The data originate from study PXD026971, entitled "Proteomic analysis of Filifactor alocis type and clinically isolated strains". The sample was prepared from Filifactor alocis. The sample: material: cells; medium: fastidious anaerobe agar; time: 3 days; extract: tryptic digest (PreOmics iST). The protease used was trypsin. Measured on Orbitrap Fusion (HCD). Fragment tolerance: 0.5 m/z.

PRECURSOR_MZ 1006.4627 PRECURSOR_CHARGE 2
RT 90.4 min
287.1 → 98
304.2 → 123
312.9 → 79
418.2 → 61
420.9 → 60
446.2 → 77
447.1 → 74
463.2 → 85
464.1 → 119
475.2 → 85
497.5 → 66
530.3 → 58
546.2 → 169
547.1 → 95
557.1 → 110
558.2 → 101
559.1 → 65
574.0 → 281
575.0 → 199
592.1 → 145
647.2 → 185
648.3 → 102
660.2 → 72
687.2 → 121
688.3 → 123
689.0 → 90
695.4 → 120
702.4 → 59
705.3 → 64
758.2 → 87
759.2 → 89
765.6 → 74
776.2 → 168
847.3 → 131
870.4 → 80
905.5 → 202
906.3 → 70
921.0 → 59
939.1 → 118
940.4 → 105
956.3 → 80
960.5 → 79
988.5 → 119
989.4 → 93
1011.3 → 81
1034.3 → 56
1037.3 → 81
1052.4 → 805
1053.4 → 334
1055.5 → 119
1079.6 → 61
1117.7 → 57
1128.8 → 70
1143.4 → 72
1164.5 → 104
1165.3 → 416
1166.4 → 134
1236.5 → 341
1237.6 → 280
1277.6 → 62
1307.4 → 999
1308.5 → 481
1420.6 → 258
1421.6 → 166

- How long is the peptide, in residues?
  18 residues.

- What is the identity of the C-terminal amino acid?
  Arginine, R.

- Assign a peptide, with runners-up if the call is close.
  EGYNQIAAIFEETAGNER (90%)

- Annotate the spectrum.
  * 1307.4 = y12
* 1052.4 = y9
* 1308.5 = y12 isotope
* 1165.3 = y10
* 1236.5 = y11
* 1053.4 = y9 isotope
* 574.0 = b5-H2O
* 1237.6 = y11 isotope
* 1420.6 = y13
* 647.2 = y6
* 546.2 = y5
* 776.2 = y7 or b7
* 1421.6 = y13 isotope
* 592.1 = b5
* 1166.4 = y10 isotope
* 847.3 = b8
* 688.3 = b6-NH3
* 687.2 = b6-H2O
* 464.1 = b4
* 648.3 = y6 isotope
* 759.2 = b7-NH3 or y7-NH3
* 758.2 = b7-H2O or y7-H2O
* 475.2 = y4
* 960.5 = b9
* 446.2 = b4-H2O
* 705.3 = b6
* 418.2 = y3
* 1034.3 = y9-H2O

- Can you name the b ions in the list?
  b4, b5, b6, b8 and b9.

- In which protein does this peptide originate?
  Rubredoxin (HMPREF0389_01209, D6GSX2), residues 42 to 59.

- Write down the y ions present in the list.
  y3, y4, y5, y6, y9, y10, y11, y12 and y13.

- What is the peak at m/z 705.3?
  It is b6 at m/z 705.3: the first 6 residues (EGYNQI), charge 1+.